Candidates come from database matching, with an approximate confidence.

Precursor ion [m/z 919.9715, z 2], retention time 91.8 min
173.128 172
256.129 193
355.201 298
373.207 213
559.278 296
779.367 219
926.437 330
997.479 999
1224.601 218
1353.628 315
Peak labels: 997.479 is y9, 926.437 is y8, 1353.628 is y12, 355.201 is b4-H2O, 559.278 is y5, 779.367 is y7, 1224.601 is y11, 373.207 is b4, 256.129 is b3-H2O
Interpretation: TATVLENIAFGYPEASR
ID confidence: highly likely, 90%
Modified residues: none
Formula: C82H127N21O27
Calculated monoisotopic mass: 1837.9210 Da
Mass error: +4.0 ppm
Explained intensity: 95%
Bond coverage: 7 of 16
Stretches of unproven order: T1-V4, N7-I8, G11-Y12, P13-R17

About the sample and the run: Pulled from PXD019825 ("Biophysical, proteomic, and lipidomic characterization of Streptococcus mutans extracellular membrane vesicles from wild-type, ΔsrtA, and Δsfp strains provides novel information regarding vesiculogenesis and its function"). The material is from Streptococcus mutans serotype C. The sample: material: cytoplasmic membrane; medium: Terleckyj defined medium; genotype: sfp deletion. enzyme=trypsin. Data were collected on Q Exactive HF.